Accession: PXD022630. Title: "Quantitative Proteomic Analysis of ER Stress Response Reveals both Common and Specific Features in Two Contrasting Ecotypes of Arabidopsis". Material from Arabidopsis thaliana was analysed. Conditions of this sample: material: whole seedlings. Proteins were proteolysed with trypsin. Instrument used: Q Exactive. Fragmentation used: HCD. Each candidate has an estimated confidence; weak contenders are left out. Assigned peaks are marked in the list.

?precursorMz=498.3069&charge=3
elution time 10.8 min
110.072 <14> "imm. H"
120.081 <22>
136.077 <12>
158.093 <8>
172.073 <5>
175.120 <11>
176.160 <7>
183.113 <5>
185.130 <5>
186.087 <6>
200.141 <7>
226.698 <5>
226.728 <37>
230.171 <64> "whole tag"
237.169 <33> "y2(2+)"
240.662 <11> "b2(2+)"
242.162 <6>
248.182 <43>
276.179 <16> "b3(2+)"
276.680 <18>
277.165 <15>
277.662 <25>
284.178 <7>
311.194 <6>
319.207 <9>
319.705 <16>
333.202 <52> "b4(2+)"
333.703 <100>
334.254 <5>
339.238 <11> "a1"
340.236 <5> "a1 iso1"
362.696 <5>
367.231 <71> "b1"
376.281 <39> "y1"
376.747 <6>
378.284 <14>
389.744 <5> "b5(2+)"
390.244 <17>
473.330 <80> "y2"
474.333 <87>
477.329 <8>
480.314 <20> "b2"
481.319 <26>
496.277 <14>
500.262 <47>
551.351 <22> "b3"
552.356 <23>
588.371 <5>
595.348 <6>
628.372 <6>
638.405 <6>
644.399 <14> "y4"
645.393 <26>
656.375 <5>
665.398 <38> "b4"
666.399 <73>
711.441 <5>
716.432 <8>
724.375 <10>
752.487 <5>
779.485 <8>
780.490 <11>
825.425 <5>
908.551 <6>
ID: (tmt)-HIANLAGNPK(tmt) [probable]
Modifications: a TMT 6/10/11-plex tag on the N-terminus and a TMT 6/10/11-plex tag on K10
Calculated monoisotopic mass: 1491.8927 Da
Error: +4.1 ppm
Bond coverage: 8 of 9
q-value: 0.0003
Precursor neutral mass: 1491.899 Da